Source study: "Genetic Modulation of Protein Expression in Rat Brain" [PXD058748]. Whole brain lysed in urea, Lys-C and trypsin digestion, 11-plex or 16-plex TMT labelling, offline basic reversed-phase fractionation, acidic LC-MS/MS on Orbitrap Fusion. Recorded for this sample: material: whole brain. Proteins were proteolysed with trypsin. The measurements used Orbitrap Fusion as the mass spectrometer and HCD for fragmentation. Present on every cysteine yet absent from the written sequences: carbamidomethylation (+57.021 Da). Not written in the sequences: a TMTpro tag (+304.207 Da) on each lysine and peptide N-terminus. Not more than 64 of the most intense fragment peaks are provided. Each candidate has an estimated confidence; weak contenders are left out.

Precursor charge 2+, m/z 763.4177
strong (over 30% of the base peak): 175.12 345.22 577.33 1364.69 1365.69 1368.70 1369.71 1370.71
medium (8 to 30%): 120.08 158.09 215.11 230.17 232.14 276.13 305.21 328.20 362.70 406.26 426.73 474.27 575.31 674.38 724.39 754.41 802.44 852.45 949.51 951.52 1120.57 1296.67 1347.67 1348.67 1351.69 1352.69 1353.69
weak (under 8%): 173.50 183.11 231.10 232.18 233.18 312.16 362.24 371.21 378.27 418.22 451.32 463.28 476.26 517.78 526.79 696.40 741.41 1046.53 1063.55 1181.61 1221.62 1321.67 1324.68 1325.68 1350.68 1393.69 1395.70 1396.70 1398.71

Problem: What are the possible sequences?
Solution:
#1 TGNFQVTELGR, probability 99%

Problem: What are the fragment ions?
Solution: 120.08 immonium F, 158.09 y1-17, 175.12 y1, 215.11 y2-17, 232.14 y2, 305.21 cleaved tag, 328.20 y3-17, 345.22 y3, 378.27 a1, 406.26 b1, 463.28 b2, 474.27 y4, 575.31 y5, 577.33 b3, 674.38 y6, 696.40 a4, 724.39 b4, 754.41 p-18(2+), 802.44 y7, 852.45 b5, 949.51 y8, 951.52 b6, 1046.53 y9-17, 1063.55 y9, 1120.57 y10, 1181.61 b8

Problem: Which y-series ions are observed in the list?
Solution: y1, y2, y3, y4, y5, y6, y7, y8, y9 and y10.

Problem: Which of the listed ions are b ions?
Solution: b1, b2, b3, b4, b5, b6 and b8.